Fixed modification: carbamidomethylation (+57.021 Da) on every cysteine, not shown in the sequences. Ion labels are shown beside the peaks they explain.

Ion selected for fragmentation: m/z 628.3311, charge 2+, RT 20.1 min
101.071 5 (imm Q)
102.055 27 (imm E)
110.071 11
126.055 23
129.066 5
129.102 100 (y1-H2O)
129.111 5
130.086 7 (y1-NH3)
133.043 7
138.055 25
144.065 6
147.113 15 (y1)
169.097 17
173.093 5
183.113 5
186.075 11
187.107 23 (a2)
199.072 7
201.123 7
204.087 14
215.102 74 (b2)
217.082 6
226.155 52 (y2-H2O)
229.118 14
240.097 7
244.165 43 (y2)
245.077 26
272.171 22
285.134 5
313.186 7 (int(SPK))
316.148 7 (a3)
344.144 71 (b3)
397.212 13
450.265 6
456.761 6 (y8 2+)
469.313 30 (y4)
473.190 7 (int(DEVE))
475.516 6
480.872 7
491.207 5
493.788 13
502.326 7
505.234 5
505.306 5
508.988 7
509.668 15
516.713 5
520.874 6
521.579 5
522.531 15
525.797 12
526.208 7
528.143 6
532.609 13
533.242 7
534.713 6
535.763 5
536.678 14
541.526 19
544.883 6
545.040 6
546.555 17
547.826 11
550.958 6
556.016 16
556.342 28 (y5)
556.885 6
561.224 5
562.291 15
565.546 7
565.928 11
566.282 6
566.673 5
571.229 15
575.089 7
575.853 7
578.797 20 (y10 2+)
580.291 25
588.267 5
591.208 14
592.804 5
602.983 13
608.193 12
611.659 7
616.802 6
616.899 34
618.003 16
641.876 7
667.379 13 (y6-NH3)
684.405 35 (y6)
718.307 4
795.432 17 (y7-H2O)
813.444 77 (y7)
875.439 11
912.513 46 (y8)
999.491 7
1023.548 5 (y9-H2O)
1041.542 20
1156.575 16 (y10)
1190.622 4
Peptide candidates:
1. VDEVEQSPKPK (99%)
Modifications: none
Share of listed intensity explained: 49%
Neutral mass: 1254.648 Da

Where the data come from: This one is from Homo sapiens. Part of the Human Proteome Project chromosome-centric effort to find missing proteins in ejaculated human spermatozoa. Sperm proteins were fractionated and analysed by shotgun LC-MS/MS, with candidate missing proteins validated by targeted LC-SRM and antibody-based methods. The sample: material: ejaculated spermatozoa. The enzyme used for digestion was trypsin. Fragmentation was done with HCD.